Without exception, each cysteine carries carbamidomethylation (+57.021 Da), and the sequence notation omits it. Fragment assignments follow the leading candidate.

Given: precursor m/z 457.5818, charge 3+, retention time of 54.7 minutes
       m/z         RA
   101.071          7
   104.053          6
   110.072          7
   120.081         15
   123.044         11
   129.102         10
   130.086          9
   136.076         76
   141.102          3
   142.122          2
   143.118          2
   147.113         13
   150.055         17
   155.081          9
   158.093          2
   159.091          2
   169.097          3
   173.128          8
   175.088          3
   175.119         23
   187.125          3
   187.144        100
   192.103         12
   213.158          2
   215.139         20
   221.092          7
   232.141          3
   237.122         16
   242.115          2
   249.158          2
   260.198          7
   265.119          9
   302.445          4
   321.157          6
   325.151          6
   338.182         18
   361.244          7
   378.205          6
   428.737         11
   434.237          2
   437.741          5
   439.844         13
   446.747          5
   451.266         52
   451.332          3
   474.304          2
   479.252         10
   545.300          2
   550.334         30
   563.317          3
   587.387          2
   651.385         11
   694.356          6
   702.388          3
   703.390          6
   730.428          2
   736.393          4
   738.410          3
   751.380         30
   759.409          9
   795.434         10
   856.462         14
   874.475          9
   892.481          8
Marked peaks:
- y1 +R, 175.119
- y2 +Y, 338.182
- y3 +L, 451.266
- y4 +V, 550.334
- y5 +T, 651.385
- y6 +S, 738.410
- y7 +G, 795.434
- y8 +P, 892.481
- y8²⁺, 446.747
- b2 +TI, 215.139
- b3 +Y, 378.205
- b4 +T, 479.252
- y1-NH3, 158.093
- y2-NH3, 321.157
- y3-NH3, 434.237
- y8-H2O, 874.475
- y8-H2O²⁺, 437.741
- a2, 187.144
- int. PG, 155.081
- int. VL, 213.158
- int. YT-CO, 237.122
- int. PGS, 242.115
- int. YT, 265.119
- imm. Y, 136.076
Suggested sequence: TIYTPGSTVLYR
Assignment confidence: 0.99
Alternative assignments: -
Modified residues: none | Elemental formula: C63H99N15O19 | Theoretical neutral mass: 1369.7242 Da | Intensity explained: 61% | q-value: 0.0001 | Neutral mass: 1369.724 Da

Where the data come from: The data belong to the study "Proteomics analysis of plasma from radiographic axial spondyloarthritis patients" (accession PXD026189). Material from Homo sapiens was analysed. Sample details: material: depleted plasma; treatment: adalimumab; clinical group: axial spondyloarthritis, non-responder. Digested with trypsin. Instrument for these spectra: Q Exactive HF.